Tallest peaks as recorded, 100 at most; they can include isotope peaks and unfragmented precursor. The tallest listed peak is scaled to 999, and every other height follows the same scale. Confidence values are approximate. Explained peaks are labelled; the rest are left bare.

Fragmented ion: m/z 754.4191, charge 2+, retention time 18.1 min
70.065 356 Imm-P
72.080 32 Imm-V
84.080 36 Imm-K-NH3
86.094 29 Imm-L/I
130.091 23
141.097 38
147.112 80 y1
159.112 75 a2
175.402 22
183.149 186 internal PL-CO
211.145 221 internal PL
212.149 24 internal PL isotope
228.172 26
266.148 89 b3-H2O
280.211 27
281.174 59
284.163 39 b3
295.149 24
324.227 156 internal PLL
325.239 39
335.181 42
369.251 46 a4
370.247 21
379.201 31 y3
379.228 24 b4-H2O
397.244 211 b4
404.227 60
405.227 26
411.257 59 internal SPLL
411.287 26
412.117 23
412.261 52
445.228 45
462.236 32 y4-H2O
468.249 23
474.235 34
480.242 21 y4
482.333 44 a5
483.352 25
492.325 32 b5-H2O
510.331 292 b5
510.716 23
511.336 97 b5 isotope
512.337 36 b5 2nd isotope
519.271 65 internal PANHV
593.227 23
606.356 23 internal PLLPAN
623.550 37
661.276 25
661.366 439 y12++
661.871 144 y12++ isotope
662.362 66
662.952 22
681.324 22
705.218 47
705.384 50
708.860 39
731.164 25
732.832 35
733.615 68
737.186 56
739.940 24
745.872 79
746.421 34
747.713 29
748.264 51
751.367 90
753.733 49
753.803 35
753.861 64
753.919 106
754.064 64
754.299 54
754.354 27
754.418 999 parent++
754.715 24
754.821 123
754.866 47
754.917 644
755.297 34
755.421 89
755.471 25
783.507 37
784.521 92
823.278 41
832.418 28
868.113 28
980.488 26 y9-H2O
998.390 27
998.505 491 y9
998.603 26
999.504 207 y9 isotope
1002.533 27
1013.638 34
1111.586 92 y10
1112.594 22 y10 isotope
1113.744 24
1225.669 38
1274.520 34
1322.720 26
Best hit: VSPLLPANHVTMTK
Reliability: 0.99
Not ruled out: none
Monoisotopic mass: 1506.8228 Da; Error: +0.5 ppm; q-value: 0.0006; Source protein: Isoleucine--tRNA ligase, mitochondrial (IARS2, A0A3Q2I7V9); Measured neutral mass: 1506.824 Da; Order taken from the database: V1-S2, P6-V10, M12-T13

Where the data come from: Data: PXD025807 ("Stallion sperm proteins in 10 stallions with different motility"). Organism: Equus caballus. Recorded for this sample: material: spermatozoa; method: reversed-phase UHPLC, positive ESI, Q-TOF, auto MS/MS, label-free. enzyme=trypsin. Ions fragmented via CID.